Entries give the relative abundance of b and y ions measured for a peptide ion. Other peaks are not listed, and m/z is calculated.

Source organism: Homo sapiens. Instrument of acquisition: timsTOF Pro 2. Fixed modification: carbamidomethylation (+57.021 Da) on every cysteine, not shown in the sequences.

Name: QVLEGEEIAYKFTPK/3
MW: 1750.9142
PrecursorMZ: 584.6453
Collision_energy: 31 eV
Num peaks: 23
244.166 20 y2
345.213 33 y3
392.224 58 y6^2+
427.742 33 y7^2+
470.261 14 b4
484.284 30 y8^2+
492.282 60 y4
527.282 28 b5
548.805 56 y9^2+
613.327 39 y10^2+
620.377 38 y5
641.838 72 y11^2+
656.325 8 b6
704.361 44 b12^2+
706.359 100 y12^2+
762.901 69 y13^2+
783.440 95 y6
785.368 13 b7
812.435 40 y14^2+
854.477 71 y7
967.561 28 y8
1096.604 12 y9
1282.668 15 y11

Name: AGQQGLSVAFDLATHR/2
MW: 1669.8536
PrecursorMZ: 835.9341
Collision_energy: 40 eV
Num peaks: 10
484.263 25 y4
555.289 72 b6
597.347 31 y5
741.389 11 b8
859.442 54 y7
930.479 100 y8
1029.548 28 y9
1116.580 40 y10
1286.685 53 y12
1414.744 42 y13

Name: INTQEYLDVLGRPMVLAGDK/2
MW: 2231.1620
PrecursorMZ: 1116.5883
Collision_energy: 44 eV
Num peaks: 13
390.198 34 y4
457.241 25 b4
503.282 100 y5
586.283 71 b5
749.346 43 b6
830.444 26 y8
977.457 84 b8
986.545 24 y9
1043.567 49 y10
1076.526 74 b9
1255.719 43 y12
1370.746 40 y13
1402.733 31 b12

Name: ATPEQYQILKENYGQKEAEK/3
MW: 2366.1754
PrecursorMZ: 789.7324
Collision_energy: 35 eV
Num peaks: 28
347.193 13 y3
399.187 6 b4
476.235 10 y4
527.246 19 b5
533.762 22 y9^2+
598.283 21 y10^2+
604.330 13 y5
651.340 11 b11^2+
662.331 25 y11^2+
690.309 10 b6
718.873 23 y12^2+
732.389 79 y6
775.415 26 y13^2+
789.410 13 y7
789.894 14 b13^2+
818.368 21 b7
839.444 10 y14^2+
920.976 51 y15^2+
952.473 17 y8
985.005 78 y16^2+
1044.536 19 b9
1049.526 11 y17^2+
1066.516 15 y9
1098.053 100 y18^2+
1111.042 3 b19^2+
1195.559 15 y10
1323.654 3 y11
1677.881 12 y14

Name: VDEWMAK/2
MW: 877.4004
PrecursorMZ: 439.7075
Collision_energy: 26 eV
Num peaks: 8
218.150 16 y2
344.145 13 b3
349.190 24 y3
530.225 16 b4
535.270 34 y4
664.312 64 y5
732.302 11 b6
779.339 100 y6